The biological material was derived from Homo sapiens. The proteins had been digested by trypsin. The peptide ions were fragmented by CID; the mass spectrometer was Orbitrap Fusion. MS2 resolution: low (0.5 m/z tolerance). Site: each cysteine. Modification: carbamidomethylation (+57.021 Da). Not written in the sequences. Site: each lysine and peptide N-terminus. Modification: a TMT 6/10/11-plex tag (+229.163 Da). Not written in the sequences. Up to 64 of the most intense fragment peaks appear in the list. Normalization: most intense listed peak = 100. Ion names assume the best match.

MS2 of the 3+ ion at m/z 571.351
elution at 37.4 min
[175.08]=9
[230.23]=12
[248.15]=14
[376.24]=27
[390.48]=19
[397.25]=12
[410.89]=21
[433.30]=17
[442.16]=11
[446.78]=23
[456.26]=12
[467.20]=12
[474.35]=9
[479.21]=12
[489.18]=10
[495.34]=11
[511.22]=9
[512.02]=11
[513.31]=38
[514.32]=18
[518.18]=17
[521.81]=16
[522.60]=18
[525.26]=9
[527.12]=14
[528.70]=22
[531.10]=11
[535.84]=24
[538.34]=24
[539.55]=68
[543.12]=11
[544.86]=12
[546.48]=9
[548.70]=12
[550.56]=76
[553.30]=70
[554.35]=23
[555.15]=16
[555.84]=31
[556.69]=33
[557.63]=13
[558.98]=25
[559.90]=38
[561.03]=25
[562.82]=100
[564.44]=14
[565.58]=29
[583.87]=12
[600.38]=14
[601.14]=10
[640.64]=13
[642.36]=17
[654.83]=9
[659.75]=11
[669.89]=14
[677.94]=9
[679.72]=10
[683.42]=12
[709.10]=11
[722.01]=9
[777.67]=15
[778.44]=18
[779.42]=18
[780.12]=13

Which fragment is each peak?
y1 +K 376.24
y3 +EH 642.36
y4 +H 779.42
y5++ +L 446.78
y7++ +AH 550.56
b5 683.42
b6++ +H 410.89
b7++ +L 467.20
b8++ +H 535.84
b3-H2O or y2-H2O 495.34
y2 or b3 513.31
b9++ or y8++ 600.38

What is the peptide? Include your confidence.
1. GLLVAHLHEHK - 99%

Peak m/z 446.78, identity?
For m/z 446.78, the assignment is y5++: the last 5 residues (LHEHK), charge 2+.

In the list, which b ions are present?
b5, b6, b7 and b8.

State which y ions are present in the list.
y1, y3, y4, y5 and y7.

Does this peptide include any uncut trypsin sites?
No missed sites.